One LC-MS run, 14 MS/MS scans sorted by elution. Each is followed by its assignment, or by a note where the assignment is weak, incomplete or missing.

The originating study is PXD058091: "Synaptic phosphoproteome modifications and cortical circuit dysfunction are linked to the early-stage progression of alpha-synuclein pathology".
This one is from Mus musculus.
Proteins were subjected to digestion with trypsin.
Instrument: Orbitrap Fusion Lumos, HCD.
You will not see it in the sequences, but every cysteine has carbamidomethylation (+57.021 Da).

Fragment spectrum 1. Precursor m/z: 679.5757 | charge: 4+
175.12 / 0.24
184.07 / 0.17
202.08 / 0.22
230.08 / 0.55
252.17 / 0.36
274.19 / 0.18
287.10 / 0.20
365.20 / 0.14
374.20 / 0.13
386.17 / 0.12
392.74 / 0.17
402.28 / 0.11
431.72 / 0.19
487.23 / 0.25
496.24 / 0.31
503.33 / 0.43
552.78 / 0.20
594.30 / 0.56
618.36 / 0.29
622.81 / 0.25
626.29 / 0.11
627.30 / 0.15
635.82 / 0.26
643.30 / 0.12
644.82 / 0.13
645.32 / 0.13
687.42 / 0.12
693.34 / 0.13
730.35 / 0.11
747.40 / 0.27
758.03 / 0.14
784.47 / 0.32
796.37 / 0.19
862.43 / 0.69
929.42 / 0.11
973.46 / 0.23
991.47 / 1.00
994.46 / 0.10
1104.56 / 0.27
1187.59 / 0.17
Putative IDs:
- QPQRDAS[+79.9663]PGRGSHSQSSSPGALTLGR at M+1 (very weak, 20%)
- QPQRDASPGRGSHSQSSS[+79.9663]PGALTLGR at M+1 (very weak, 15%)
- QPQRDASPGRGSHSQS[+79.9663]SSPGALTLGR at M+1 (very weak, 5%)
- QPQRDASPGRGSHS[+79.9663]QSSSPGALTLGR at M+1 (very weak, 5%)
The site of the modification is ambiguous.
Measured neutral mass: 2714.274 Da (M+1 peak)
Peak assignments (first sequence):
mz,ion
175.12,y1
392.74,y8++
431.72,b8-H3PO4++
687.42,y7
784.47,y8
862.43,b8-H3PO4

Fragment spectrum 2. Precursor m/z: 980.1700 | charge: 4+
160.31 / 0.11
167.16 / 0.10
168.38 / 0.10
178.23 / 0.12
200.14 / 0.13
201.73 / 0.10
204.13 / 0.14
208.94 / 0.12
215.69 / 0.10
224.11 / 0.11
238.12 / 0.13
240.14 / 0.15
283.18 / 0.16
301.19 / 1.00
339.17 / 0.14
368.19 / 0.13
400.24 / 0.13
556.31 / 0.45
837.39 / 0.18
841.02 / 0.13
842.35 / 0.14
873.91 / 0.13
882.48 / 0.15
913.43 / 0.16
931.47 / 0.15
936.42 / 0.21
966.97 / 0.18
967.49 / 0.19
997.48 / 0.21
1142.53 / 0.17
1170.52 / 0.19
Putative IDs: no confident match
Measured neutral mass: 3916.651 Da

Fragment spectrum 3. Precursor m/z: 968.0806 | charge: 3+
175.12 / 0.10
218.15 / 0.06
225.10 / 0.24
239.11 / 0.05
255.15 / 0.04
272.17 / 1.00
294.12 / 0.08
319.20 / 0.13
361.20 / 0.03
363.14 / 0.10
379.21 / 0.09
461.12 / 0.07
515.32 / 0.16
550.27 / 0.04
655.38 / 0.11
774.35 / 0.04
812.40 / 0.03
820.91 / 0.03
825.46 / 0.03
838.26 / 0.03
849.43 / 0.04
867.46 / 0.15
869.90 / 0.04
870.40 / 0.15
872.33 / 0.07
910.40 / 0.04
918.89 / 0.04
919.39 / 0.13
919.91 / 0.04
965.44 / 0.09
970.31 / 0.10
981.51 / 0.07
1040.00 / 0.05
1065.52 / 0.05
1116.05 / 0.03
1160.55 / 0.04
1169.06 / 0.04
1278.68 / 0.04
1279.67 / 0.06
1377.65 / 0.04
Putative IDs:
- LQHT[+79.9663]GPADDGATRS[+79.9663]PSIDS[+79.9663]IQKDPR (very weak, 20%)
- LQHTGPADDGATRS[+79.9663]PS[+79.9663]IDS[+79.9663]IQKDPR (very weak, 10%)
- LQHT[+79.9663]GPADDGATRSPS[+79.9663]IDS[+79.9663]IQKDPR (very weak, 5%)
- LQHTGPADDGAT[+79.9663]RS[+79.9663]PSIDS[+79.9663]IQKDPR (very weak, 5%)
The site of the modification is ambiguous.
Measured neutral mass: 2901.220 Da
Peak assignments (first sequence):
mz,ion
175.12,y1
255.15,y2-NH3
272.17,y2
361.20,b3-H2O
379.21,b3
825.46,y7-H3PO4

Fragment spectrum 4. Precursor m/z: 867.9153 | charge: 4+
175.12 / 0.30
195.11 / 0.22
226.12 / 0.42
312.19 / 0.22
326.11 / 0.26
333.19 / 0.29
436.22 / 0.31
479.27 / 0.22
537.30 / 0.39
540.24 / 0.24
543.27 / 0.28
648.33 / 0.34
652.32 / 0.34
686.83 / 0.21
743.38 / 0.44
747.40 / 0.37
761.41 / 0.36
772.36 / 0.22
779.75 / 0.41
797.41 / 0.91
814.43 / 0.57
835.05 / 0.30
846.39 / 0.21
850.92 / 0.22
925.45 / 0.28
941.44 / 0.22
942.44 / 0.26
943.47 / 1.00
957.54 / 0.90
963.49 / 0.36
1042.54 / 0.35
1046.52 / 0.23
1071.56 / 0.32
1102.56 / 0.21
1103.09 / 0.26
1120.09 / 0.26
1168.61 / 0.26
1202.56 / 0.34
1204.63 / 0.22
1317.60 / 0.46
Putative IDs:
- LPTPQPYPSPQDCVEATVCHVKDLENGQMR at M+2 (very weak, 35%)
Measured neutral mass: 3467.632 Da (M+2 peak)
Peak assignments:
mz,ion
175.12,y1
312.19,b3
537.30,b5
797.41,b7
963.49,b9-H2O

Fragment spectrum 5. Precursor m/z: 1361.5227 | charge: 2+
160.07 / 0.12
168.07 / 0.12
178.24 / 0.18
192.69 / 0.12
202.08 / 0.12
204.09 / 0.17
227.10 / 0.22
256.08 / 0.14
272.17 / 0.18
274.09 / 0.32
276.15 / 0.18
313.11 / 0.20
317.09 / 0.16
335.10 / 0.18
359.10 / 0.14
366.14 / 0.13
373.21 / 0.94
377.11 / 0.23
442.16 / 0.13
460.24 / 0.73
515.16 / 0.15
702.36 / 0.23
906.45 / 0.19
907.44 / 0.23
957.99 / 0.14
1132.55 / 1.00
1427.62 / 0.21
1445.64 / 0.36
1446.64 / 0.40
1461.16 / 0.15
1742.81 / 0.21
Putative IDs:
- SSCSEYS[+79.9663]PSIES[+79.9663]DPEGFEISPEK at M+1 (weak, 60%)
- SSCS[+79.9663]EYSPSIES[+79.9663]DPEGFEISPEK at M+1 (very weak, 10%)
- SSCSEY[+79.9663]SPSIES[+79.9663]DPEGFEISPEK at M+1 (very weak, 10%)
The site of the modification is ambiguous.
Measured neutral mass: 2721.031 Da (M+1 peak)
Peak assignments (first sequence):
mz,ion
227.10,int. PE
276.15,y2
317.09,b3-H2O
335.10,b3
359.10,int. CSE-H2O
373.21,y3
377.11,int. CSE
460.24,y4
702.36,y6
906.45,y8
907.44,y8 iso1
1132.55,y10
1445.64,y13-H3PO4
1446.64,y13-H3PO4 iso1
1742.81,y16-H3PO4

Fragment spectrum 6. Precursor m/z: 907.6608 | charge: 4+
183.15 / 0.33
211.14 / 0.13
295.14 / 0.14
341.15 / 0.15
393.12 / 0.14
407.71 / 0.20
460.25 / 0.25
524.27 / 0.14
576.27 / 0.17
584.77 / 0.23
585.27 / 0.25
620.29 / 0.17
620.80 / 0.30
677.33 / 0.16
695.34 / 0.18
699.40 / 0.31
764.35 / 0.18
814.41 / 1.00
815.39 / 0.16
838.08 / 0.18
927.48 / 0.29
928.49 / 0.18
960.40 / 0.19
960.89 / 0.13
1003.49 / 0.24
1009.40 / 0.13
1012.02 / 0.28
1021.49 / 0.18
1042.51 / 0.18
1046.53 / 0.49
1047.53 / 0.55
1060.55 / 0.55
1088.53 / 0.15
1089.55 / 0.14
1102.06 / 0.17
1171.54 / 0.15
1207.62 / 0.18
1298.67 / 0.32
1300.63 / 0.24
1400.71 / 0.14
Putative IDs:
- GIHNFRASGDY[+79.9663]DNDCTNPITPLCTQPDQVIK at M+1 (very weak, 25%)
- GIHNFRASGDYDNDCTNPIT[+79.9663]PLCTQPDQVIK at M+1 (very weak, 15%)
- GIHNFRAS[+79.9663]GDYDNDCTNPITPLCTQPDQVIK at M+1 (very weak, 10%)
- GIHNFRASGDYDNDCT[+79.9663]NPITPLCTQPDQVIK at M+1 (very weak, 5%)
The site of the modification is ambiguous.
Measured neutral mass: 3626.614 Da (M+1 peak)
Peak assignments (first sequence):
mz,ion
699.40,y6
928.49,y8
1009.40,b17++
1088.53,y9
1298.67,y11

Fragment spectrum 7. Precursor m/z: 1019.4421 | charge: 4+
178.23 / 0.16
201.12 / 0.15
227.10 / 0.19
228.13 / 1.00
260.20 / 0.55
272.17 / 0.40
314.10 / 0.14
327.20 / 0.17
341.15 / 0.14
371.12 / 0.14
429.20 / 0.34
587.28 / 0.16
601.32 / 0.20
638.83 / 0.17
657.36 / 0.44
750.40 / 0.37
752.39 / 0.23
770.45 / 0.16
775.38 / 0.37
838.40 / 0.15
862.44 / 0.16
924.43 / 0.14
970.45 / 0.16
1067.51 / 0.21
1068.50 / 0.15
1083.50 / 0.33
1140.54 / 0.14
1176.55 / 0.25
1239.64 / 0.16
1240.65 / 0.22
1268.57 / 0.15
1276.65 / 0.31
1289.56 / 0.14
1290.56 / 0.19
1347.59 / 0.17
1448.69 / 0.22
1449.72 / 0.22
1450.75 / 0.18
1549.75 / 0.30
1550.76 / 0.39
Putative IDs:
- ASAPEKLS[+79.9663]DGEYIS[+79.9663]DGEEGEDAITGDTDKYLGPQDLK at M+1 (very weak, 20%)
- AS[+79.9663]APEKLSDGEYIS[+79.9663]DGEEGEDAITGDTDKYLGPQDLK at M+1 (very weak, 15%)
- ASAPEKLS[+79.9663]DGEY[+79.9663]ISDGEEGEDAITGDTDKYLGPQDLK at M+1 (very weak, 10%)
- AS[+79.9663]APEKLSDGEY[+79.9663]ISDGEEGEDAITGDTDKYLGPQDLK at M+1 (very weak, 5%)
The site of the modification is ambiguous.
Measured neutral mass: 4073.739 Da (M+1 peak)
Peak assignments (first sequence):
mz,ion
260.20,y2
341.15,int. PQD
429.20,int. EDAI
657.36,y6
770.45,y7
1067.51,b11-H3PO4
1449.72,y13
1550.76,y14

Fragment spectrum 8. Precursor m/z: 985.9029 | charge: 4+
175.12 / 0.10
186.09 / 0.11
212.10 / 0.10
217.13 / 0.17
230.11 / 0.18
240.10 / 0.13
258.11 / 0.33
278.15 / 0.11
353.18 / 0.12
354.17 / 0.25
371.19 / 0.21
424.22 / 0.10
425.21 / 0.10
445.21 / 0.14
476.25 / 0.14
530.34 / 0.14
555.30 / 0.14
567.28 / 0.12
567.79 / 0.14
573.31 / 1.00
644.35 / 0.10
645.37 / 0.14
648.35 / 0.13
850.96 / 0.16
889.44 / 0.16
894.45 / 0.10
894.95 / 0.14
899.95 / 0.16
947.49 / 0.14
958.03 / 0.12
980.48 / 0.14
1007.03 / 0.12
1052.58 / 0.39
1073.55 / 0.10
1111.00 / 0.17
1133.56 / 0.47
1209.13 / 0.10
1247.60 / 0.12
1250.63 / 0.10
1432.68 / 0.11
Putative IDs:
- GQTYAT[+79.9663]EWSDDESGNPFGGNEAN[+0.9840]GGANPFEDDAKGVR (very weak, 30%)
- GQTYAT[+79.9663]EWSDDESGN[+0.9840]PFGGNEANGGANPFEDDAKGVR (very weak, 5%)
- GQTYAT[+79.9663]EWSDDESGNPFGGN[+0.9840]EANGGANPFEDDAKGVR (very weak, 5%)
Measured neutral mass: 3939.582 Da
Peak assignments (first sequence):
mz,ion
175.12,y1
186.09,b2
445.21,y8++
530.34,y5
567.28,y10++
567.79,y10++ iso1
645.37,y6
889.44,y8
1133.56,y10
1247.60,y11
1432.68,y14

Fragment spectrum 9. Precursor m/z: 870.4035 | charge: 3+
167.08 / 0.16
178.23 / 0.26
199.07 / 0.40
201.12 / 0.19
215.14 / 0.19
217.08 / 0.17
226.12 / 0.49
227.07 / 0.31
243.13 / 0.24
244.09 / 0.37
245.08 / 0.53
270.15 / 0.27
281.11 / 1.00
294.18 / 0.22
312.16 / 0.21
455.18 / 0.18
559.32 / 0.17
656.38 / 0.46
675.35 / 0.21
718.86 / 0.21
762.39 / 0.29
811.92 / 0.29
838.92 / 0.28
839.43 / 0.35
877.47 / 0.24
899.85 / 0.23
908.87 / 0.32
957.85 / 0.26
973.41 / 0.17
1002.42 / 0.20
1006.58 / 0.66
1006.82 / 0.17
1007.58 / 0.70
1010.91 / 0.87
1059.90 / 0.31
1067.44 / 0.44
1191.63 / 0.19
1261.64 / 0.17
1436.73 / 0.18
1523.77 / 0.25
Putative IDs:
- EDIDQSSLVSSSADS[+79.9663]PPRPPPAFK at M+2 (very weak, 35%)
- EDIDQSSLVS[+79.9663]SSADSPPRPPPAFK at M+2 (very weak, 5%)
- EDIDQSS[+79.9663]LVSSSADSPPRPPPAFK at M+2 (very weak, 5%)
The site of the modification is ambiguous.
Measured neutral mass: 2608.189 Da (M+2 peak)
Peak assignments (first sequence):
mz,ion
217.08,a2
227.07,b2-H2O
245.08,b2
294.18,y2
455.18,b4-H2O
559.32,y5
656.38,y6
1006.58,y9
1007.58,y9 iso1

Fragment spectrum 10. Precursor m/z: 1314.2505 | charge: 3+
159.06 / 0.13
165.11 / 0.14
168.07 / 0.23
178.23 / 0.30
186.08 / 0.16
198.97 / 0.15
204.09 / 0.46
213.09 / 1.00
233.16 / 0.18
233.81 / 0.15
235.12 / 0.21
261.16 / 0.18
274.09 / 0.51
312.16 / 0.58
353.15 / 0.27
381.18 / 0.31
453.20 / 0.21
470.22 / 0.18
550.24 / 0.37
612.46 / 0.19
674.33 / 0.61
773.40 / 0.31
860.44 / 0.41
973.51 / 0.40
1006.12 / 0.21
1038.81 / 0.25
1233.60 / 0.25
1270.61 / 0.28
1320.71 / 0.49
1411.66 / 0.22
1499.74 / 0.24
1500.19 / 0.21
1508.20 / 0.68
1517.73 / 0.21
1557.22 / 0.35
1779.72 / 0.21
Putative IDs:
- FLPDVS[+79.9663]APPPEEPHSDS[+79.9663]EGAGSGAQPHLLSVPELCR at M+1 (very weak, 15%)
- FLPDVS[+79.9663]APPPEEPHS[+79.9663]DSEGAGSGAQPHLLSVPELCR at M+1 (very weak, 15%)
- FLPDVS[+79.9663]APPPEEPHSDSEGAGS[+79.9663]GAQPHLLSVPELCR at M+1 (very weak, 15%)
- FLPDVSAPPPEEPHS[+79.9663]DS[+79.9663]EGAGSGAQPHLLSVPELCR at M+1 (very weak, 5%)
The site of the modification is ambiguous.
Measured neutral mass: 3939.730 Da (M+1 peak)
Peak assignments (first sequence):
mz,ion
233.16,a2
261.16,b2
312.16,int. PDV
674.33,y5
773.40,y6
860.44,y7
973.51,y8
1320.71,y11
1557.22,y29-NH3++

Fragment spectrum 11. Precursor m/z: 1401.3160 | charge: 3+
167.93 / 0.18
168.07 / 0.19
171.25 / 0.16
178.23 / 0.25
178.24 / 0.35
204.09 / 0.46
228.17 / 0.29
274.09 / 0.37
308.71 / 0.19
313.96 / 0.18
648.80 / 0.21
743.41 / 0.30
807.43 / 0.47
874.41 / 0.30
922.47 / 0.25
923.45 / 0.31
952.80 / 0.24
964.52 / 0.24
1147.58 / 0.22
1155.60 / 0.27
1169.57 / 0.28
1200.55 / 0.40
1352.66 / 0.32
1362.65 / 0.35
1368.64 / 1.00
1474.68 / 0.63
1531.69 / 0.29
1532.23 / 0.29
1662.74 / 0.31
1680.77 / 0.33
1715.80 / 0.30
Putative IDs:
- VKEFGIS[+79.9663]PSDIPFSQGGGSRPDLSPSYDYDDFSPSITR at M+1 (weak, 60%)
Measured neutral mass: 4200.926 Da (M+1 peak)
Peak assignments:
mz,ion
228.17,b2
743.41,b7-H3PO4
807.43,y7
922.47,y8
1155.60,b11-H3PO4
1200.55,y10
1474.68,y27++
1662.74,y14
1680.77,y31++

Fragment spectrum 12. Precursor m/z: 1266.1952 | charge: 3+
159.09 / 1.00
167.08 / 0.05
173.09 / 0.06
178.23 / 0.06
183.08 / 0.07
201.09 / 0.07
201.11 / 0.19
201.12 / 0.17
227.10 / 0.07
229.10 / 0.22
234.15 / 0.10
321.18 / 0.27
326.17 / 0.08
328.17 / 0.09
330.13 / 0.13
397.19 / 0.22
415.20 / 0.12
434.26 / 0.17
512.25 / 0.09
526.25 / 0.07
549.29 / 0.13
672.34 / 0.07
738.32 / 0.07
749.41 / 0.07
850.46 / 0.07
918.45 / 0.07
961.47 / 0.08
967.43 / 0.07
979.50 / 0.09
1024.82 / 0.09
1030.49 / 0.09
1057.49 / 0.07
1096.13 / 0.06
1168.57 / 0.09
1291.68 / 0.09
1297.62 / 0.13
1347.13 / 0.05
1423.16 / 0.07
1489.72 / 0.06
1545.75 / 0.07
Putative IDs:
- DLWPMVS[+79.9663]PEDTQS[+79.9663]LSFSEES[+79.9663]PSKETSLDISSK (weak, 40%)
- DLWPMVS[+79.9663]PEDT[+79.9663]QSLSFSEES[+79.9663]PSKETSLDISSK (very weak, 20%)
- DLWPMVSPEDTQS[+79.9663]LS[+79.9663]FSEES[+79.9663]PSKETSLDISSK (very weak, 5%)
- DLWPMVSPEDTQS[+79.9663]LSFS[+79.9663]EES[+79.9663]PSKETSLDISSK (very weak, 5%)
The site of the modification is ambiguous.
Measured neutral mass: 3795.564 Da
Peak assignments (first sequence):
mz,ion
159.09,immonium W
201.11,int. PM-CO
201.12,a2
227.10,int. PE
229.10,int. PM
234.15,y2
321.18,y3
328.17,int. PMV
397.19,b3-H2O
415.20,b3
434.26,y4
512.25,b4
549.29,y5
749.41,y7
850.46,y8
967.43,y17-NH3++
979.50,y9
1291.68,y12

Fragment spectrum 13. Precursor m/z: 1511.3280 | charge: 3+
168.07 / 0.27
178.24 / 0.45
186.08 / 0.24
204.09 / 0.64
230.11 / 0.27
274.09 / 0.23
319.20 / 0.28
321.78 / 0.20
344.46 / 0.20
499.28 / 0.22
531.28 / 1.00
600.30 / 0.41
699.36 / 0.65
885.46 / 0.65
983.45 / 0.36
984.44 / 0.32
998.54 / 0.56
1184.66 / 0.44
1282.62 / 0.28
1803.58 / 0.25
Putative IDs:
- TQEPAEPQKDELLGFTDQS[+79.9663]FS[+79.9663]PEDAESLSVLSVVS[+79.9663]PDTAK (very weak, 25%)
- TQEPAEPQKDELLGFT[+79.9663]DQSFS[+79.9663]PEDAESLSVLSVVS[+79.9663]PDTAK (very weak, 15%)
- TQEPAEPQKDELLGFTDQSFS[+79.9663]PEDAES[+79.9663]LSVLSVVS[+79.9663]PDTAK (very weak, 10%)
The site of the modification is ambiguous.
Measured neutral mass: 4530.962 Da
Peak assignments (first sequence):
mz,ion
230.11,b2
319.20,y3
531.28,y5
600.30,y6-H3PO4
699.36,y7-H3PO4
885.46,y9-H3PO4
983.45,y9
998.54,y10-H3PO4
1184.66,y12-H3PO4
1282.62,y12

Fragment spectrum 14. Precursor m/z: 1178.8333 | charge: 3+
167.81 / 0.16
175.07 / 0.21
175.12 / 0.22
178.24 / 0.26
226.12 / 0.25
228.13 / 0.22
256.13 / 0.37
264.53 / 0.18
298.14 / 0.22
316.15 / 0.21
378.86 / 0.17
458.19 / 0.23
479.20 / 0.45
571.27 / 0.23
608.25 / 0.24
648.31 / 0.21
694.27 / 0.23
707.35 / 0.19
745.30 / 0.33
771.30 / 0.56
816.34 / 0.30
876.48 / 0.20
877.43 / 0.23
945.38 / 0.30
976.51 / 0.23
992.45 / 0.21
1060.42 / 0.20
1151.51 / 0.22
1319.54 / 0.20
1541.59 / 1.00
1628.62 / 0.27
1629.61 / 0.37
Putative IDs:
- SSVSDLVNSLTSEMLMLSPGS[+79.9663]EEDEAHEGCSR at M+1 (strong, 90%)
Backbone bonds with an ion: 8 of 31
Measured neutral mass: 3533.478 Da (M+1 peak)
Peak assignments:
mz,ion
175.07,b2
175.12,y1
256.13,b3-H2O
298.14,int. SDL-H2O
316.15,int. SDL
458.19,b5-H2O
479.20,y4
571.27,b6-H2O
608.25,y5
694.27,y12-H3PO4++
745.30,y6
771.30,y14-H3PO4++
816.34,y7
945.38,y8
1060.42,y9
1541.59,y14-H3PO4
1628.62,y15-H3PO4
1629.61,y15-H3PO4 iso1